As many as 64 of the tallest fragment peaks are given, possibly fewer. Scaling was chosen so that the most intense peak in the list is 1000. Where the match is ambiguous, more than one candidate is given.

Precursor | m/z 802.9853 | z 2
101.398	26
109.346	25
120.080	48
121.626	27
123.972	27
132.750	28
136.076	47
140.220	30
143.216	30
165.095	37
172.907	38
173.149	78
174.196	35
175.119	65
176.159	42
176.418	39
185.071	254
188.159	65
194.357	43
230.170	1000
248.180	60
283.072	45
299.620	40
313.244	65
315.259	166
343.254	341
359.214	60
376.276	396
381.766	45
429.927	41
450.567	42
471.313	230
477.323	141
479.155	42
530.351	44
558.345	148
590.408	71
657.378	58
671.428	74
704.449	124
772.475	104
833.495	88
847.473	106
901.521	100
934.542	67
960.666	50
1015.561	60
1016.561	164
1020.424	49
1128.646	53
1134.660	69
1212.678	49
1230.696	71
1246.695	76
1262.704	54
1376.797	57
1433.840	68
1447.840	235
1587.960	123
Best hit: (tmt)-LQSLTENLTK(tmt)
Chance of being right: 0.99
PTMs: a TMT 6/10/11-plex tag on the N-terminus and a TMT 6/10/11-plex tag on K10; Molecular formula: C65[13C]8H127N15[15N]2O22; Precursor error: +0.6 ppm; Intensity explained: 58%; Bonds covered: 9 of 9; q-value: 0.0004; Source protein: Desmoplakin (DSP, A0A8I3P212); Residues: 1709-1718; Organism: Canis lupus
Assigned peaks: y1 376.276; y2 477.323; y3 590.408; y4 704.449; y5 833.495; y6 934.542; y8 1134.660; y9 1262.704; b1 343.254; b2 471.313; b3 558.345; b4 671.428; b5 772.475; b6 901.521; b7 1015.561; b8 1128.646; b9-NH3 1212.678; a1 315.259; a3 530.351; whole tag 230.170

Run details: The sample derives from Canis lupus familiaris. Recorded for this sample: strain: MDCK-II. The proteins had been digested by trypsin. Tandem mass spectra were obtained on Orbitrap Fusion Lumos.